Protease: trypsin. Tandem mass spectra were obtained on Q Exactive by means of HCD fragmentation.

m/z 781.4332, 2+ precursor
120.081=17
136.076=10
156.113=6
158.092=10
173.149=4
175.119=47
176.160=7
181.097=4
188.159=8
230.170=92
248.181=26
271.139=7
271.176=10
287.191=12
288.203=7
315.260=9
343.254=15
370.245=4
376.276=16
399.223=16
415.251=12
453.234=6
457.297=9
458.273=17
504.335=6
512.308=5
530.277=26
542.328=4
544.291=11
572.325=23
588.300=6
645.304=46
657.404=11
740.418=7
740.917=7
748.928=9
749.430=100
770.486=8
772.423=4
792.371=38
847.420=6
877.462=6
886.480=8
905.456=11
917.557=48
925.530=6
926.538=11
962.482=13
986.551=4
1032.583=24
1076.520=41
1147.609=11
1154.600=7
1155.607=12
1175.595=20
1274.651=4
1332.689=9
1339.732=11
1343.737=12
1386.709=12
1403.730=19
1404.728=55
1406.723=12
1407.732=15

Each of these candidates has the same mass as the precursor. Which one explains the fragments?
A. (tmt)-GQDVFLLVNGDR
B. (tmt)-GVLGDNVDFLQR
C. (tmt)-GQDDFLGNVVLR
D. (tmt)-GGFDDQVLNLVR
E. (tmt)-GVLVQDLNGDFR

Answer: C ((tmt)-GQDDFLGNVVLR). The number of matched b and y ions is 6 for A, 2 for B, 17 for C, 3 for D and 2 for E.

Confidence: confident, 99%
Peak identities: y1 175.119 | y2 288.203 | y6 657.404 | y7 770.486 | y8 917.557 | y9 1032.583 | y10 1147.609 | b1 287.191 | b2 415.251 | b3 530.277 | b4 645.304 | b5 792.371 | b6 905.456 | b7 962.482 | b8 1076.520 | b9 1175.595 | b10 1274.651 | y1-17 158.092 | y2-17 271.176 | y3-17 370.245 | a6 877.462 | p-18^2+ 772.423 | int GNV 271.139 | imm F 120.081 | cleaved tag 230.170